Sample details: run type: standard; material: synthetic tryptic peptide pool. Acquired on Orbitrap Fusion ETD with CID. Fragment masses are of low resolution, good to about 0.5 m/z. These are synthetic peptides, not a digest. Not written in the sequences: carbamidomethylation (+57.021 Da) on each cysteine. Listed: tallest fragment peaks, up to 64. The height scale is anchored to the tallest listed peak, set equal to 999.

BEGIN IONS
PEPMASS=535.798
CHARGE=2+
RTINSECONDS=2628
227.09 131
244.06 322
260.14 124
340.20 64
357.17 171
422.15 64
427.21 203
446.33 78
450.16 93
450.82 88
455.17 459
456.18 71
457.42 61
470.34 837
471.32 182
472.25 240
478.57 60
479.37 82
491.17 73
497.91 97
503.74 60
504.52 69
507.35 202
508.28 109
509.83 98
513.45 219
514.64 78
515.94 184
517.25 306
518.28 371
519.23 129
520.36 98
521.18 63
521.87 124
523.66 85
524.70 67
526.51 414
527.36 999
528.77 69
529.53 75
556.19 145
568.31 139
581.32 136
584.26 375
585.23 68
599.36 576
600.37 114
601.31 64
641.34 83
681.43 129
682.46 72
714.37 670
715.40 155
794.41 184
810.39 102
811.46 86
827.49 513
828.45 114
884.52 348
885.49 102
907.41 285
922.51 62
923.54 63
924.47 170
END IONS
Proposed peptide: WGLDEPLLK 99%
Modifications: none | Chemical formula: C51H79N11O14 | Bonds covered: 7 of 8 | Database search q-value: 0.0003 | Observed mass: 1069.581 Da
Marked peaks: 244.06: b2 | 260.14: y2 | 340.20: b3-NH3 | 357.17: b3 | 470.34: y4 | 471.32: y4 13C | 472.25: b4 | 526.51: prec-H2O++ | 581.32: y5-H2O | 599.36: y5 | 600.37: y5 13C | 714.37: y6 | 715.40: y6 13C | 827.49: y7 | 828.45: y7 13C | 884.52: y8 | 885.49: y8 13C | 924.47: b8